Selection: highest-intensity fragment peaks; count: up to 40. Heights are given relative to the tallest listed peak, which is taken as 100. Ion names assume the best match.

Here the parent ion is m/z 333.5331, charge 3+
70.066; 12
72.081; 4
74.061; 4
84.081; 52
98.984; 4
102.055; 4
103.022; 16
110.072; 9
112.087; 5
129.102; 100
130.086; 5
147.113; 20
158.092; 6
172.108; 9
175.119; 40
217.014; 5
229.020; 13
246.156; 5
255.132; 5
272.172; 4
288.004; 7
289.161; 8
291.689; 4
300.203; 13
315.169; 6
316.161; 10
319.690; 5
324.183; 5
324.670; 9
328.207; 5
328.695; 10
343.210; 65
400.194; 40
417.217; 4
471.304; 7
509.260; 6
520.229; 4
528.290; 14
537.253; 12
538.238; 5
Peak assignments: 175.119 = y1 | 246.156 = y2 | 343.210 = y3 | 172.108 = y3^2+ | 471.304 = y4 | 300.203 = y5^2+ | 400.194 = b3 | 528.290 = b4 | 328.695 = b5^2+ | 158.092 = y1-NH3 | 291.689 = y5-NH3^2+ | 319.690 = b5-H2O^2+ | 70.066 = immonium P | 84.081 = immonium K-NH3 | 112.087 = immonium R-NH3
Best match: (+57.02)-RADKKPAR
Match confidence: leaning
Runners-up: RAD(+57.02)KKPAR (doubtful)

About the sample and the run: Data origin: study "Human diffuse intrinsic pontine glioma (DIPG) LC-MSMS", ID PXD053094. Biological source: Homo sapiens. The sample: material: anti-Flag immunoprecipitate from whole-cell lysate; extract: Flag affinity pull-down, SDS-PAGE gel bands. Protease for the digest: trypsin. How were the spectra acquired? On Q Exactive HF, using HCD.